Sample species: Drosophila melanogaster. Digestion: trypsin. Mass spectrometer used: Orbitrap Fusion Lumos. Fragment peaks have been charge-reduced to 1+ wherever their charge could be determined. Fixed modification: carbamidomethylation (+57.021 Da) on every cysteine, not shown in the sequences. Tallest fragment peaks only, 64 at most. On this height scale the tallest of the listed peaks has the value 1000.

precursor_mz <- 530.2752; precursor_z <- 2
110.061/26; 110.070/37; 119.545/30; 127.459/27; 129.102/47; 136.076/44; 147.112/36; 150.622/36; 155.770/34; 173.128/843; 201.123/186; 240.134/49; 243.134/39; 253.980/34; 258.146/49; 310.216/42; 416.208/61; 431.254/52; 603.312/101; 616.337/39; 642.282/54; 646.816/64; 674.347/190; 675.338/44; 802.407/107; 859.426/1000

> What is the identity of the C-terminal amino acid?
Lysine, written K.

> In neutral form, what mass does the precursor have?
1058.536 Da; that is (m/z − 1.00728) times 2.

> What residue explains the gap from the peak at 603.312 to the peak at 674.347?
With a residue mass of 71.037, alanine (A) matches the gap of 71.035.

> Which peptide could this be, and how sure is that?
{"SIGGAAGDNVAK": "high"}

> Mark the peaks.
y1-H2O 129.102, y1 147.112, a2 173.128, b2 201.123, b3-H2O 240.134, b3 258.146, y4 431.254, y6 603.312, y7 674.347, y9 802.407, y10 859.426

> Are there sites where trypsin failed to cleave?
No, none.

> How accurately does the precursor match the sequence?
Since the calculated m/z is 530.2751, the error works out to +0.2 ppm.

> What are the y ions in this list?
y1, y4, y6, y7, y9 and y10.

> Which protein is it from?
GM14617p (Mccc1, Q9V9T5), residues 673 to 684.